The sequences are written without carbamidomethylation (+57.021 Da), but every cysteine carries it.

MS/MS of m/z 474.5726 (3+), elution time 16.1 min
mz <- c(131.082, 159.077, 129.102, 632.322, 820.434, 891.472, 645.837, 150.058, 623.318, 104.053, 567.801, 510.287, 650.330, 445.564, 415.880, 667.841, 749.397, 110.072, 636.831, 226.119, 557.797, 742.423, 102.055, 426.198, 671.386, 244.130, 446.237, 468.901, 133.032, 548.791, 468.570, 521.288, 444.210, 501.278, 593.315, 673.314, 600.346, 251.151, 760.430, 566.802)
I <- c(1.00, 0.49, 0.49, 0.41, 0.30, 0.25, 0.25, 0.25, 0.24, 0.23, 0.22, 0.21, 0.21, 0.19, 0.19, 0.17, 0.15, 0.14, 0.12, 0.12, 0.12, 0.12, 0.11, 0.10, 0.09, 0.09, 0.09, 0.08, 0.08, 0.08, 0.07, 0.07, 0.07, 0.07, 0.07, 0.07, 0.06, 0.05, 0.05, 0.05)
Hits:
* SAEDKAAVERSKM | very high, 99%
Modifications: none | Chemical formula: C57H100N18O22S | Calculated mass: 1420.6980 Da | Error: -1.4 ppm | Matched intensity: 72% | Backbone bonds with an ion: 10 of 12 | Peptide ends: one end was not made by the enzyme | Order not shown by the fragments: R10-K12
Interpreted peaks:
* 150.058 = y1
* 521.288 = y4
* 650.330 = y5
* 749.397 = y6
* 820.434 = y7
* 891.472 = y8
* 446.237 = y8^2+
* 510.287 = y9^2+
* 567.801 = y10^2+
* 632.322 = y11^2+
* 667.841 = y12^2+
* 445.564 = y12^3+
* 159.077 = b2
* 673.314 = b7
* 636.831 = b12^2+
* 501.278 = y9-H2O^2+
* 623.318 = y11-H2O^2+
* 131.082 = a2
* 468.570 = precursor-H2O^3+
* 468.901 = precursor-NH3^3+
* 244.130 = DK internal
* 444.210 = AEDK internal
* 102.055 = imm. E
* 104.053 = imm. M

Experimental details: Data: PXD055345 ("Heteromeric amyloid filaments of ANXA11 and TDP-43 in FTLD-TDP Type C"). The sample derives from Homo sapiens. Conditions of this sample: material: prefrontal cortex, sarkosyl-insoluble filament extract; clinical group: FTLD-TDP type C; extract: sarkosyl-insoluble, chymotrypsin digest; fraction: 1. Peptides were generated by digestion with chymotrypsin. Note that the data were acquired on Q Exactive Plus with HCD fragmentation.